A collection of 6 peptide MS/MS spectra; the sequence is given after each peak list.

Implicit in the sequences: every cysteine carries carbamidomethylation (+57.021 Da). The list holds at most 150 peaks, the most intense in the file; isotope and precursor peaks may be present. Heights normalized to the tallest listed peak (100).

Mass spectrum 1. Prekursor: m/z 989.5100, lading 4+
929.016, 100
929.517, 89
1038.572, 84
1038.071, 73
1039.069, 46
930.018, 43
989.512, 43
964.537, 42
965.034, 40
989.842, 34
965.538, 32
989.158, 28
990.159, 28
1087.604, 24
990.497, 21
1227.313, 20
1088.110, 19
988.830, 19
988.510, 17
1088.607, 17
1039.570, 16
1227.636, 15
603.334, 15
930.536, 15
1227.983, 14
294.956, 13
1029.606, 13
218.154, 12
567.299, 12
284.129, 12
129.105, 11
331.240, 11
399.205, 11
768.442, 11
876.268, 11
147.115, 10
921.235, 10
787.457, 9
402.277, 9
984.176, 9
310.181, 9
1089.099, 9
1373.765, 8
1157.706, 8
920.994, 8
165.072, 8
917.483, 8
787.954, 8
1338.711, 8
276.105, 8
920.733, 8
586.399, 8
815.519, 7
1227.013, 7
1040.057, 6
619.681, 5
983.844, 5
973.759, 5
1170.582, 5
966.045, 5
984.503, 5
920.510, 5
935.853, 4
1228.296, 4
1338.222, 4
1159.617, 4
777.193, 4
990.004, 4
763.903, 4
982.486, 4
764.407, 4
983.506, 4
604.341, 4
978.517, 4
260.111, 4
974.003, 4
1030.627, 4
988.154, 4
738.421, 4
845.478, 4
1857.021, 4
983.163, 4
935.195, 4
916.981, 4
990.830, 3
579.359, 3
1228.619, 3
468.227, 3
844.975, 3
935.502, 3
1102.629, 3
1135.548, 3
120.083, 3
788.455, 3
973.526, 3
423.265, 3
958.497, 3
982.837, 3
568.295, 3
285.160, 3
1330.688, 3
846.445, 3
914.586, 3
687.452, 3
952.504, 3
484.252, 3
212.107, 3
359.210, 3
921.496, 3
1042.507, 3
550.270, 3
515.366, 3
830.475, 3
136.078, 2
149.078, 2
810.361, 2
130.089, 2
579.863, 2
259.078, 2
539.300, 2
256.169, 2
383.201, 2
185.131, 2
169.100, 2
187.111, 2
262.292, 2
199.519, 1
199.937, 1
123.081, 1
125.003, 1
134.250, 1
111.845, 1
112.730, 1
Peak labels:
147.115 y1 +K
218.154 y2 +A
331.240 y3 +L
402.277 y4 +A
515.366 y5 +L
586.399 y6 +A
687.452 y7 +T
815.519 y8 +Q
914.586 y9 +V
1029.606 y10 +D
1157.706 y11 +K
579.359 y11²⁺
787.457 y15²⁺
844.975 y16²⁺ +D
1857.021 y18 +PA
929.016 y18²⁺
619.681 y18³⁺
964.537 y19²⁺ +A
1038.071 y20²⁺ +F
1087.604 y21²⁺ +V
129.105 y1-H2O
130.089 y1-NH3
920.510 y18-NH3²⁺
550.270 b6-H2O
169.100 AP internal
185.131 AL internal
212.107 PN internal
256.169 ALA internal
260.111 CV internal
284.129 PAD internal
285.160 LGN internal
383.201 PADV internal
399.205 LGNN internal
120.083 imm. F
579.863 y11²⁺ isotope
787.954 y15²⁺ isotope
788.455 y15²⁺ 2nd isotope
845.478 y16²⁺ isotope
929.517 y18²⁺ isotope
930.018 y18²⁺ 2nd isotope
965.034 y19²⁺ isotope
965.538 y19²⁺ 2nd isotope
966.045 y19²⁺ 3rd isotope
1038.572 y20²⁺ isotope
1039.069 y20²⁺ 2nd isotope
1039.570 y20²⁺ 3rd isotope
1088.110 y21²⁺ isotope
1088.607 y21²⁺ 2nd isotope
1089.099 y21²⁺ 3rd isotope
Assignment: [Acetyl]-LPNSGGEAQAKKLGNNCVFAPADVTSEKDVQTALALAK
P(correct): 90%

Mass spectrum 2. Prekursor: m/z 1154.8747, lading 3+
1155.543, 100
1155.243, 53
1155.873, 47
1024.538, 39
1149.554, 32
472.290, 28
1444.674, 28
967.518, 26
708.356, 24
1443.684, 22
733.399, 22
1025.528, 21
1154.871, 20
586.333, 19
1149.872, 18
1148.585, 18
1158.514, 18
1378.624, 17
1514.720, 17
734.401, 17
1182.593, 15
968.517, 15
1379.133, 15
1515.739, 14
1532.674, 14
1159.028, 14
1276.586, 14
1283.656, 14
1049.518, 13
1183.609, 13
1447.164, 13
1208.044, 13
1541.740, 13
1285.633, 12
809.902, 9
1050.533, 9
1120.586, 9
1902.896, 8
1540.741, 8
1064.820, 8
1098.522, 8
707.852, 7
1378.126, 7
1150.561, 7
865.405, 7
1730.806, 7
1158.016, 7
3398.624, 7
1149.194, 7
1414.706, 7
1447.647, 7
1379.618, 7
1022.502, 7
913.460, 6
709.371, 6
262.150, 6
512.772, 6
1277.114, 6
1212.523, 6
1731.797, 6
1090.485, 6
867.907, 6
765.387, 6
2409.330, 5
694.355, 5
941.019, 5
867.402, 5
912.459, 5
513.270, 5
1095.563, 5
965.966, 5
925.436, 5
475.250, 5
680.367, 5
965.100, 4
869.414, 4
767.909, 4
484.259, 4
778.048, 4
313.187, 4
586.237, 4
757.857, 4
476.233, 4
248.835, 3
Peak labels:
262.150 y2 +SR
472.290 y4 +PL
586.333 y5 +N
733.399 y6 +F
967.518 y8 +PH
484.259 y8²⁺
1024.538 y9 +G
512.772 y9²⁺
1095.563 y10 +A
1182.593 y11 +S
1283.656 y12 +T
1443.684 y13 +C
1378.126 y25²⁺
708.356 b7
1090.485 b20²⁺
475.250 y8-H2O²⁺
1149.194 parent-NH3³⁺
1154.871 parent³⁺
1731.797 parent²⁺
513.270 y9²⁺ isotope
734.401 y6 isotope
968.517 y8 isotope
1378.624 y25²⁺ isotope
1379.133 y25²⁺ 2nd isotope
Assignment: LTEGLHGFHVHEFGDNTAGCTSAGPHFNPLSR
P(correct): 85%

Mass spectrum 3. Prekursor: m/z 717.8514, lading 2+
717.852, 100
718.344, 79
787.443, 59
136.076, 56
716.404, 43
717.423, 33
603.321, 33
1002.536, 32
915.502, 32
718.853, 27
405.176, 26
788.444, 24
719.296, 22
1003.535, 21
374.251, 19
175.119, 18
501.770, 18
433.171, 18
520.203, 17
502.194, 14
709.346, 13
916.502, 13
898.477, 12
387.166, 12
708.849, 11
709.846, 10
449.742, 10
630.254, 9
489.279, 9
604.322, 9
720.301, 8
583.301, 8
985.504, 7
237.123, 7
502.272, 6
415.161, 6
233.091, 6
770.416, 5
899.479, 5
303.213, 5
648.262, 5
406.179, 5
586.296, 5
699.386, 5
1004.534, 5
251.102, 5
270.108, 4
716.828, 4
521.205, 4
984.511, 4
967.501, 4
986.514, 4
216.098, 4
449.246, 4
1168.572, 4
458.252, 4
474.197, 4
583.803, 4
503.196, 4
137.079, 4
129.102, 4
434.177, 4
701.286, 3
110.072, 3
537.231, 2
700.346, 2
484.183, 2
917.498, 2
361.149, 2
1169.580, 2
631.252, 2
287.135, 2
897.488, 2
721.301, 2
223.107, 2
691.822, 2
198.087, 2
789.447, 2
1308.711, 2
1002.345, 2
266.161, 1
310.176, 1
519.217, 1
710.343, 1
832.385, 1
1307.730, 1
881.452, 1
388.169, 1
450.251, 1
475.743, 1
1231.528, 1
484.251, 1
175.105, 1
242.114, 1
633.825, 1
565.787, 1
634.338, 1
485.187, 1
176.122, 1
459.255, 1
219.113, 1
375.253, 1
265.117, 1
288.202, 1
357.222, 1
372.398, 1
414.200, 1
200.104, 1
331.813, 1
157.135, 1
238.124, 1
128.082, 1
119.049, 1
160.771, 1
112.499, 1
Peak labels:
175.119 y1 +R
303.213 y2 +K
374.251 y3 +A
489.279 y4 +D
603.321 y5 +N
787.443 y7 +AL
915.502 y8 +Q
458.252 y8²⁺
1002.536 y9 +S
501.770 y9²⁺
583.301 y10²⁺ +Y
633.825 y11²⁺ +T
270.108 b3 +[Gln->pyro-Glu]-QGT
433.171 b4 +Y
520.203 b5 +S
648.262 b6 +Q
832.385 b8 +AL
357.222 y3-NH3
586.296 y5-NH3
770.416 y7-NH3
897.488 y8-H2O
898.477 y8-NH3
449.246 y8-H2O²⁺
449.742 y8-NH3²⁺
985.504 y9-NH3
415.161 b4-H2O
502.194 b5-H2O
630.254 b6-H2O
701.286 b7-H2O
242.114 a3
405.176 a4
708.849 parent-H2O²⁺
709.346 parent-NH3²⁺
717.852 parent²⁺
198.087 SQ-H2O internal
200.104 QA internal
216.098 SQ internal
223.107 YS-CO internal
233.091 YS-H2O internal
237.123 TY-CO internal
251.102 YS internal
265.117 TY internal
287.135 SQA internal
414.200 ALND internal
136.076 imm. Y
137.079 imm. Y isotope
176.122 y1 isotope
238.124 TY-CO internal isotope
375.253 y3 isotope
406.179 a4 isotope
434.177 b4 isotope
502.272 y9²⁺ isotope
503.196 b5-H2O isotope
521.205 b5 isotope
583.803 y10²⁺ isotope
604.322 y5 isotope
631.252 b6-H2O isotope
709.846 parent-NH3²⁺ isotope
710.343 parent-NH3²⁺ 2nd isotope
788.444 y7 isotope
789.447 y7 2nd isotope
899.479 y8-NH3 isotope
916.502 y8 isotope
917.498 y8 2nd isotope
986.514 y9-NH3 isotope
1003.535 y9 isotope
1004.534 y9 2nd isotope
Assignment: [Gln->pyro-Glu]-QGTYSQALNDAKR
P(correct): 99%

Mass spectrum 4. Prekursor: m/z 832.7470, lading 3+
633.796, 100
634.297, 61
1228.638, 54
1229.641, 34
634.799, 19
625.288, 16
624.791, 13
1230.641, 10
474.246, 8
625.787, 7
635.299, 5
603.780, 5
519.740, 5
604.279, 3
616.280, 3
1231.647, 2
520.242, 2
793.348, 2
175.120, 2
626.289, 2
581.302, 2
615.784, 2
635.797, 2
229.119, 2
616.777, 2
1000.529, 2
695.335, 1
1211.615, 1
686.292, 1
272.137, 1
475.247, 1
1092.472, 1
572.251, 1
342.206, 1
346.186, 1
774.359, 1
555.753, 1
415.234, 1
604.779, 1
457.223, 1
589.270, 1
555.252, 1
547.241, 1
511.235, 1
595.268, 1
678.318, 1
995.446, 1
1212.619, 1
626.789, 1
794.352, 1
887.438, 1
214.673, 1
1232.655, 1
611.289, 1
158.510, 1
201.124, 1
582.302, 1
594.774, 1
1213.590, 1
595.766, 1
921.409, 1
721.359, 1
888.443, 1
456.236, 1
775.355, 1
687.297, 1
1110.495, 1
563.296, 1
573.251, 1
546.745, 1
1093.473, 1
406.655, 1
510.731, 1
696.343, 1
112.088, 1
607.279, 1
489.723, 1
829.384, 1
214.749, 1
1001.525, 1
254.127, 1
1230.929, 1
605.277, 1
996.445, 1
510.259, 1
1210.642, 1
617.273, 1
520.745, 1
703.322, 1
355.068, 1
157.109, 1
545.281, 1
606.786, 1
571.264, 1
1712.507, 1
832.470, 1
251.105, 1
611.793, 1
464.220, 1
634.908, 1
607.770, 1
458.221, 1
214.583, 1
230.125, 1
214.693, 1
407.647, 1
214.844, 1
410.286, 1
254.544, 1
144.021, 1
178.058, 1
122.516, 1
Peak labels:
175.120 y1 +R
346.186 y3 +GN
474.246 y4 +Q
589.270 y5 +D
703.322 y6 +N
774.359 y7 +A
887.438 y8 +I
1000.529 y9 +I
1228.638 y11 +VE
251.105 b2 +YS
157.109 y1-H2O
272.137 y2-NH3
456.236 y4-H2O
457.223 y4-NH3
571.264 y5-H2O
572.251 y5-NH3
686.292 y6-NH3
1211.615 y11-NH3
519.740 b9-NH3²⁺
342.206 VEI internal
112.088 imm. R-NH3
475.247 y4 isotope
520.242 b9-NH3²⁺ isotope
520.745 b9-NH3²⁺ 2nd isotope
573.251 y5-NH3 isotope
687.297 y6-NH3 isotope
775.355 y7 isotope
888.443 y8 isotope
1001.525 y9 isotope
1212.619 y11-NH3 isotope
1229.641 y11 isotope
1230.641 y11 2nd isotope
1231.647 y11 3rd isotope
Assignment: YSCVGVFKNGRVEIIANDQGNR
P(correct): 90%

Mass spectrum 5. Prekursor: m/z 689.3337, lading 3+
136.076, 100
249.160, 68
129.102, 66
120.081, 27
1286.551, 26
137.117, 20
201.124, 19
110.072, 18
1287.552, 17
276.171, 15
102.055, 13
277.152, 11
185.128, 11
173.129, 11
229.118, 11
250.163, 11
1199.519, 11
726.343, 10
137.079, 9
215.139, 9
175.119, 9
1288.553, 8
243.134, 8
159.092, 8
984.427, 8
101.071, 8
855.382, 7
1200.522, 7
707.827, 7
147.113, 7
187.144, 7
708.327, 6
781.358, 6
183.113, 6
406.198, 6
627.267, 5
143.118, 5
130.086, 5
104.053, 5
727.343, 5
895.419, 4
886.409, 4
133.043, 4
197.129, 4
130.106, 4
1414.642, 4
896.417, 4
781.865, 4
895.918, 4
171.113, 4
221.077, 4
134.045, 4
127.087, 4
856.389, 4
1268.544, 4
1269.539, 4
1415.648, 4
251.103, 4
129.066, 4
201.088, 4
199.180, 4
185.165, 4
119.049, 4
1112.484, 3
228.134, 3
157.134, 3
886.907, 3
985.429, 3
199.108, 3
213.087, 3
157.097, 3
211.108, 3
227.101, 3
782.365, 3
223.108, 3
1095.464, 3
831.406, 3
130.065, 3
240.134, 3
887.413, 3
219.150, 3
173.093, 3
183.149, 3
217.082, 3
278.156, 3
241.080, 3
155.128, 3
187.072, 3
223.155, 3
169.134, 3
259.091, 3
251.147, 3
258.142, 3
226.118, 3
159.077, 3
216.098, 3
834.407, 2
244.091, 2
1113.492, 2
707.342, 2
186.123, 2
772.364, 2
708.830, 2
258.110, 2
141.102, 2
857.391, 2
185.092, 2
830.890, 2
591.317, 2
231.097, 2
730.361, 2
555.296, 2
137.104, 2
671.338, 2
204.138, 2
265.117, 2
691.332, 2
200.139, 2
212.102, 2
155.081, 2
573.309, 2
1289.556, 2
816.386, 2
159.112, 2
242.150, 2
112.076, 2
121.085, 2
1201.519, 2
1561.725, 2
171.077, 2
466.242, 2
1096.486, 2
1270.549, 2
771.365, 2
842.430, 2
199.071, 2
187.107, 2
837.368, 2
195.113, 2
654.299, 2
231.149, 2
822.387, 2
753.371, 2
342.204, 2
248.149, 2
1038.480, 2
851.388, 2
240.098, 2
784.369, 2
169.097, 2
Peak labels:
221.077 y2 +SD
627.267 y5 +RSY
726.343 y6 +V
855.382 y7 +E
984.427 y8 +E
1112.484 y9 +Q
1199.519 y10 +S
1286.551 y11 +S
1414.642 y12 +K
707.827 y12²⁺
1561.725 y13 +F
781.358 y13²⁺
830.890 y14²⁺ +V
895.419 y15²⁺ +E
277.152 b2 +YI
406.198 b3 +E
837.368 y7-H2O
1095.464 y9-NH3
1268.544 y11-H2O
772.364 y13-H2O²⁺
822.387 y14-NH3²⁺
886.409 y15-H2O²⁺
249.160 a2
201.124 EV-CO internal
211.108 EV-H2O internal
215.139 IE-CO internal
216.098 SQ internal
223.108 SY-CO internal
229.118 EV internal
231.097 EE-CO internal
240.098 QE-H2O internal
241.080 EE-H2O internal
243.134 IE internal
251.103 SY internal
258.110 QE internal
259.091 EE internal
276.171 FK internal
342.204 IEV internal
101.071 imm. Q
102.055 imm. E
120.081 imm. F
136.076 imm. Y
121.085 imm. F isotope
137.079 imm. Y isotope
250.163 a2 isotope
278.156 b2 isotope
708.327 y12²⁺ isotope
708.830 y12²⁺ 2nd isotope
727.343 y6 isotope
781.865 y13²⁺ isotope
782.365 y13²⁺ 2nd isotope
856.389 y7 isotope
857.391 y7 2nd isotope
886.907 y15-H2O²⁺ isotope
887.413 y15-H2O²⁺ 2nd isotope
895.918 y15²⁺ isotope
896.417 y15²⁺ 2nd isotope
985.429 y8 isotope
1113.492 y9 isotope
1200.522 y10 isotope
1201.519 y10 2nd isotope
1269.539 y11-H2O isotope
1270.549 y11-H2O 2nd isotope
1287.552 y11 isotope
1288.553 y11 2nd isotope
1289.556 y11 3rd isotope
1415.648 y12 isotope
Assignment: YIEVFKSSQEEVRSYSD
P(correct): 99%

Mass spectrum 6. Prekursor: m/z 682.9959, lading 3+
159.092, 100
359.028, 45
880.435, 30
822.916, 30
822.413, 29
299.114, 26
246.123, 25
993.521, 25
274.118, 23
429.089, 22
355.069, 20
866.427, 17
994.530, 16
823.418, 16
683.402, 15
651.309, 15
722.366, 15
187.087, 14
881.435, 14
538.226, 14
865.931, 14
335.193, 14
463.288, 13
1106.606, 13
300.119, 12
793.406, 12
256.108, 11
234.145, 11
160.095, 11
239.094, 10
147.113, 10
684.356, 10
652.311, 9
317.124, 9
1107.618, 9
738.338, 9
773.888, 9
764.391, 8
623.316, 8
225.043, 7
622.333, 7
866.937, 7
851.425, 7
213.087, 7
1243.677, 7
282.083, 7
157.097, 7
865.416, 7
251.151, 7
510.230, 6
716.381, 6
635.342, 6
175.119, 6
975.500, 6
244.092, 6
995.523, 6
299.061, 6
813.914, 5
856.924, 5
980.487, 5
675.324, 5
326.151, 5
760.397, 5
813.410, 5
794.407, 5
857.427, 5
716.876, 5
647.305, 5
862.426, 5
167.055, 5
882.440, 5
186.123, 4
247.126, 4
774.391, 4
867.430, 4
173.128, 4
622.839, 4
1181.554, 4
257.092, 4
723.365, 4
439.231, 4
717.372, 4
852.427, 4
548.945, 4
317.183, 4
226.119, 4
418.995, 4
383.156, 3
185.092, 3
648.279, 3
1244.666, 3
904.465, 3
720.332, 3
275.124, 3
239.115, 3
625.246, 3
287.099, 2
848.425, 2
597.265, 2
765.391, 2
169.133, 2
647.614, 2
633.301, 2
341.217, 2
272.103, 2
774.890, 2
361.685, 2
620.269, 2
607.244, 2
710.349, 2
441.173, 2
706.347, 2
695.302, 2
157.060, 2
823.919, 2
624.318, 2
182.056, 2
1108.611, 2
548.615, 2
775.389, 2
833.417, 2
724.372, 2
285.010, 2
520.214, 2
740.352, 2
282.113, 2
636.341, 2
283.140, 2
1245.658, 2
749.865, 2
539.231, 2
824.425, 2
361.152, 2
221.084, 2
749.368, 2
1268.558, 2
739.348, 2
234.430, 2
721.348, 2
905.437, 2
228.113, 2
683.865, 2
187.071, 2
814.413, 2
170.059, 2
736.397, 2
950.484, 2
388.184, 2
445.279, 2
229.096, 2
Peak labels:
147.113 y1 +K
234.145 y2 +S
335.193 y3 +T
463.288 y4 +K
635.342 y6 +GD
722.366 y7 +S
361.685 y7²⁺
793.406 y8 +A
880.435 y9 +S
993.521 y10 +L
1106.606 y11 +L
1243.677 y12 +H
622.333 y12²⁺
716.381 y14²⁺ +ST
773.888 y15²⁺ +D
822.413 y16²⁺ +P
548.615 y16³⁺
865.931 y17²⁺ +S
317.124 b2 +[Carbamyl]-SW
317.183 y3-H2O
159.092 y3-H2O²⁺
445.279 y4-H2O
862.426 y9-H2O
975.500 y10-H2O
813.410 y16-H2O²⁺
856.924 y17-H2O²⁺
299.114 b2-H2O
157.097 SP-CO internal
185.092 SP internal
213.087 PD internal
239.115 TH internal
246.123 WS-CO internal
251.151 HL internal
256.108 WS-H2O internal
274.118 WS internal
300.119 SPD internal
388.184 SGDK internal
439.231 STHL internal
441.173 DSTH internal
538.226 PDSTH internal
651.309 PDSTHL internal
247.126 WS-CO internal isotope
275.124 WS internal isotope
539.231 PDSTH internal isotope
548.945 y16³⁺ isotope
622.839 y12²⁺ isotope
636.341 y6 isotope
652.311 PDSTHL internal isotope
716.876 y14²⁺ isotope
717.372 y14²⁺ 2nd isotope
723.365 y7 isotope
724.372 y7 2nd isotope
774.391 y15²⁺ isotope
774.890 y15²⁺ 2nd isotope
775.389 y15²⁺ 3rd isotope
794.407 y8 isotope
813.914 y16-H2O²⁺ isotope
814.413 y16-H2O²⁺ 2nd isotope
822.916 y16²⁺ isotope
823.418 y16²⁺ 2nd isotope
823.919 y16²⁺ 3rd isotope
857.427 y17-H2O²⁺ isotope
866.427 y17²⁺ isotope
881.435 y9 isotope
882.440 y9 2nd isotope
994.530 y10 isotope
1107.618 y11 isotope
Assignment: [Carbamyl]-SWSPDSTHLLSASGDKTSK
P(correct): 99%

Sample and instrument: The origin of the sample is Homo sapiens. Fragmentation mode: HCD.